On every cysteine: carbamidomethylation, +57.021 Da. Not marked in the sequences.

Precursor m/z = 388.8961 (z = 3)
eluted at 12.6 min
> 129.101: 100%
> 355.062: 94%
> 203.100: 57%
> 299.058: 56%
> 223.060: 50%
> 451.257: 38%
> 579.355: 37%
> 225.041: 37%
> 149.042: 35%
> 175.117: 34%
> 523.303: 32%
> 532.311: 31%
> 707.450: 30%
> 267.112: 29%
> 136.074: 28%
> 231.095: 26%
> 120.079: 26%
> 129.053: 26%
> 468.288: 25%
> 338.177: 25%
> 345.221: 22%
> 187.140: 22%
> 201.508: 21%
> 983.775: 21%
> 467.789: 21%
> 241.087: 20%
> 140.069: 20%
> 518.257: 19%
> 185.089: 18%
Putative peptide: TELNKKIYR - 0.99
Mods: none
Elemental formula: C52H89N15O15
Theoretical neutral mass: 1163.6663 Da
Precursor mass error: +0.2 ppm
Matched intensity: 36%
Residues the ladder does not order: L3-N4
Fragment matches:
* 136.074 = Y immonium
* 175.117 = y1
* 203.100 = a2
* 231.095 = b2
* 338.177 = y2
* 451.257 = y3
* 467.789 = y7++
* 523.303 = y8-H2O++
* 532.311 = y8++
* 579.355 = y4
* 707.450 = y5

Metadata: The material is from Arabidopsis thaliana. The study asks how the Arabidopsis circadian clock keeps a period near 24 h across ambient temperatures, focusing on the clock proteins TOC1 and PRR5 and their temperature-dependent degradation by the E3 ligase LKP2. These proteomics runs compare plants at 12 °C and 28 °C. Proteins were subjected to digestion with trypsin. Acquisition: HCD on Orbitrap Exploris 480.